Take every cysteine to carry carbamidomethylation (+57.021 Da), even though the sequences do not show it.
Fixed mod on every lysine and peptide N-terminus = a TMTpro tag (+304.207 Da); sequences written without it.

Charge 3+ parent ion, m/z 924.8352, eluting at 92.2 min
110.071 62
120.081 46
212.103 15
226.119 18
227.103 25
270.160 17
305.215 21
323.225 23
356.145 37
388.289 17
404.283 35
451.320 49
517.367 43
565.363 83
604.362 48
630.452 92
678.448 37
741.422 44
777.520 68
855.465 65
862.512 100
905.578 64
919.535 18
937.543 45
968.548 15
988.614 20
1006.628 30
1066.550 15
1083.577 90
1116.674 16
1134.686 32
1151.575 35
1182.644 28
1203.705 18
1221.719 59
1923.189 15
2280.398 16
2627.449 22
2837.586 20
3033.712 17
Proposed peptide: VLLFQTQSPEEM(+15.99)QGWINK
P(correct): 75%
Alternatives: VLLFQTQSPEEMQGW(+15.99)INK, probability 25%
From protein: Pleckstrin and Sec7 domain containing 3 (Psd3, A0A8I5Y8H6)
Species: Rattus norvegicus
Observed mass: 2771.484 Da
Ion assignments (first sequence):
120.081 imm(F)
227.103 int PE
305.215 tag ion
356.145 int PEE
404.283 b1
451.320 y1
517.367 b2
565.363 y2
630.452 b3
678.448 y3
777.520 b4
905.578 b5
988.614 b6-H2O
1006.628 b6
1116.674 b7-H2O
1134.686 b7
1203.705 b8-H2O
1221.719 b8

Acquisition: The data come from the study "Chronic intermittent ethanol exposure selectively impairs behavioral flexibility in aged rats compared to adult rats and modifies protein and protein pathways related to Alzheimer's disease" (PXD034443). Material from Rattus norvegicus was analysed. Conditions of this sample: material: hippocampus; time: young adult (8 weeks old at start); tmt mix: ethanol gavage and water gavage rats; fraction: 15. Proteolysis was carried out with trypsin. The data come from Q Exactive HF.